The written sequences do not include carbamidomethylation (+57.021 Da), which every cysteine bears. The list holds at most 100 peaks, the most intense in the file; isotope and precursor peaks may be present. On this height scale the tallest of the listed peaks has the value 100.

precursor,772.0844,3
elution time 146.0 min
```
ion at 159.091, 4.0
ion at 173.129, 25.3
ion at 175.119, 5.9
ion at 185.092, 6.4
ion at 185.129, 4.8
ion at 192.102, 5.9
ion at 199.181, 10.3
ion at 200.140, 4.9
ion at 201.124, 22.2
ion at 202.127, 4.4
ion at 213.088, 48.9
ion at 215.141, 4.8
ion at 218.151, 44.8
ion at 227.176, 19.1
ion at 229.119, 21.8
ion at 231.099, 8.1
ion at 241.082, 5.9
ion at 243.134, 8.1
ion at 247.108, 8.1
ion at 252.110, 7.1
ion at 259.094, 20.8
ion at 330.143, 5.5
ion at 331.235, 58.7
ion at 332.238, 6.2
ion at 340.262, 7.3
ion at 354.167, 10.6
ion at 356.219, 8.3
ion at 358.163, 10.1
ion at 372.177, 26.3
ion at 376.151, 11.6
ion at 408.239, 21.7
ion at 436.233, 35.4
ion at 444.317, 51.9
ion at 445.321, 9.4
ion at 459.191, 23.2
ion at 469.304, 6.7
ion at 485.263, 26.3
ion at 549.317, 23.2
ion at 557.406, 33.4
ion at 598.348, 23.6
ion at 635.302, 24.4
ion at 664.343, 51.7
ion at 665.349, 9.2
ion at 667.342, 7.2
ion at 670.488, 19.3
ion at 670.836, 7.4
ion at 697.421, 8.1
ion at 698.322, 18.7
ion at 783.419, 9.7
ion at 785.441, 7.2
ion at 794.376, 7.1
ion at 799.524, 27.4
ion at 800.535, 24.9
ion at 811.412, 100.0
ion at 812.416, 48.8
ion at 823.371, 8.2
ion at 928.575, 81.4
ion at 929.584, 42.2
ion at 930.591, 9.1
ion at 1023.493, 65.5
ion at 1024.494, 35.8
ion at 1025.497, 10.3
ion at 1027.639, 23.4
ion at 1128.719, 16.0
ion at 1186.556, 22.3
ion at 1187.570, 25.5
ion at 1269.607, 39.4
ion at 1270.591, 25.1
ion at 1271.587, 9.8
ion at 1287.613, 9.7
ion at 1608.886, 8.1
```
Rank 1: IANHIDFPDYTVEELLIIAK, probability 99%
Molecular formula: C108H168N24O32; Share of listed intensity explained: 82%; Bond coverage: 15 of 19; Source protein: Rubisco expression protein (cbbX, A0T0U6); Neutral mass: 2313.231 Da; Order taken from the database: I1-A2, N3-H4, P8-D9, A19-K20
Ions assigned: 185.09 [internal-PD-CO], 185.13 [b2], 199.18 [internal-LL-CO], 200.14 [y2-H2O], 201.12 [y2-NH3], 202.13 [y2-NH3 iso1], 213.09 [internal-PD], 215.14 [internal-EL-CO], 218.15 [y2], 227.18 [internal-LL], 229.12 [internal-ID], 231.10 [internal-EE-CO], 241.08 [internal-EE-H2O], 243.13 [internal-EL], 252.11 [internal-NH], 259.09 [internal-EE], 331.24 [y3], 332.24 [y3 iso1], 340.26 [internal-LLI], 354.17 [internal-EEL-H2O], 356.22 [internal-ELL], 358.16 [internal-VEE], 372.18 [internal-EEL], 376.15 [internal-PDY], 408.24 [a4], 436.23 [b4], 444.32 [y4], 445.32 [y4 iso1], 469.30 [internal-ELLI], 485.26 [internal-EELL], 549.32 [b5], 557.41 [y5], 635.30 [b11-H2O^2], 664.34 [b6], 665.35 [b6 iso1], 670.49 [y6], 783.42 [a7], 799.52 [y7], 800.54 [y7 iso1], 811.41 [b7], 812.42 [b7 iso1], 928.58 [y8], 929.58 [y8 iso1], 930.59 [y8 iso2], 1023.49 [b9], 1024.49 [b9 iso1], 1025.50 [b9 iso2], 1027.64 [y9], 1186.56 [b10], 1187.57 [b10 iso1], 1287.61 [b11]

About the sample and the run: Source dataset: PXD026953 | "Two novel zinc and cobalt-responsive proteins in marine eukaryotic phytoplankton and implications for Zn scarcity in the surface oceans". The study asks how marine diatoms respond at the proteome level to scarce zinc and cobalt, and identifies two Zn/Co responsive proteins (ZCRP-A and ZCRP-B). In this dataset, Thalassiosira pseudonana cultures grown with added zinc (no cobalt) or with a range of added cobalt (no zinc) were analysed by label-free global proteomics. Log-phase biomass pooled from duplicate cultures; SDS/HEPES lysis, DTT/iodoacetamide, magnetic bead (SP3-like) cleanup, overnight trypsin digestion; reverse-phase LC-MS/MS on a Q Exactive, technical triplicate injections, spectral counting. Sample conditions: organism: Thalassiosira pseudonana; strain: CCMP1335; material: whole cells; treatment: cobalt added (no zinc); time: log phase; medium: EDTA-buffered trace metal seawater medium. Digestion: trypsin. Source instrument: Q Exactive.